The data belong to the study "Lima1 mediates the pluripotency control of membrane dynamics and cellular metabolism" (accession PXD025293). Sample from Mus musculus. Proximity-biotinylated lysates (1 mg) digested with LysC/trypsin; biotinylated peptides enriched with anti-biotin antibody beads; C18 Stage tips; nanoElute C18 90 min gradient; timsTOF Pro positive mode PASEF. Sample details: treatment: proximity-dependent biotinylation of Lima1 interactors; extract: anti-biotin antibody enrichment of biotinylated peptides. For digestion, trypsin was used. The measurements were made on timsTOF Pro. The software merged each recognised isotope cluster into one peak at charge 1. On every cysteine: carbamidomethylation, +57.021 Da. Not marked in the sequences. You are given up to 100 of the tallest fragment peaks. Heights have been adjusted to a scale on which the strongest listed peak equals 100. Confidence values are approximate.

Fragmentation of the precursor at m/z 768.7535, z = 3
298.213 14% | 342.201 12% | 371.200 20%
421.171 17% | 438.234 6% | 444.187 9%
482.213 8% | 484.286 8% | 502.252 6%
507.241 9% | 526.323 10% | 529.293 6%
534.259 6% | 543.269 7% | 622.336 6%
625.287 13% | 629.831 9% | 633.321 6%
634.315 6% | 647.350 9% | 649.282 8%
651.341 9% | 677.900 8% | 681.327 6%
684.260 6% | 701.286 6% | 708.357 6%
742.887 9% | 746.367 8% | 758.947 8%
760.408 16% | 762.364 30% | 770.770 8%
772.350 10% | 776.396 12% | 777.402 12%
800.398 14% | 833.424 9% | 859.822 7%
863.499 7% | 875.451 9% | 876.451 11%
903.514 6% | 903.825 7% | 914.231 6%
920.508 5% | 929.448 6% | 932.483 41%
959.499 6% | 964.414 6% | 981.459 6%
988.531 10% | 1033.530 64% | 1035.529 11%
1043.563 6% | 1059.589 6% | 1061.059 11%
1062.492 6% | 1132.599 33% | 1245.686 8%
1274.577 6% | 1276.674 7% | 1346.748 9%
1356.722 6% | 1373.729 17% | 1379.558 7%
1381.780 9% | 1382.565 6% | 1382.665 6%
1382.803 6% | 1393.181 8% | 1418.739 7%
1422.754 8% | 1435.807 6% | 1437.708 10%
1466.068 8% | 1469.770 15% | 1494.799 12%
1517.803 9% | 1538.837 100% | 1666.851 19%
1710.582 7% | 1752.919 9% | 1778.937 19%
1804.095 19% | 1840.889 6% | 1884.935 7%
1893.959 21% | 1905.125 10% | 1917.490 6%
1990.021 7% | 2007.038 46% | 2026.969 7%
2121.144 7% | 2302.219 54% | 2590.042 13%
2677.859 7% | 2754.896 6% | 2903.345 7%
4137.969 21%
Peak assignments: 371.20 = y3; 484.29 = y4; 647.35 = y5; 776.40 = y6; 875.45 = y7; 438.23 = y7^2; 932.48 = y8; 1033.53 = y9; 1132.60 = y10; 1245.69 = y11; 1373.73 = y12; 833.42 = y14^2; 1778.94 = y15; 1893.96 = y16; 2007.04 = y17; 298.21 = b3; 526.32 = b5; 1356.72 = y12-NH3; 742.89 = y13-H2O^2; 1990.02 = y17-NH3; 342.20 = int(ILD); 421.17 = int(YEQ); 534.26 = int(LYEQ)
First choice: ALILDLYEQIVTGVEYIHSK
Confidence in the match: very strong
Close rivals: none in contention
Modifications: none | Theoretical neutral mass: 2303.2413 Da | Mass error: -1.1 ppm | Backbone bonds with an ion: 14 of 19 | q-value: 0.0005 | Protein match: Interferon-induced, double-stranded RNA-activated protein kinase (Eif2ak2, Q03963) | Position in protein: 351-370 | Observed mass: 2303.239 Da | Residues whose order the peaks leave open: A1-I3, Y7-E8, H18-K20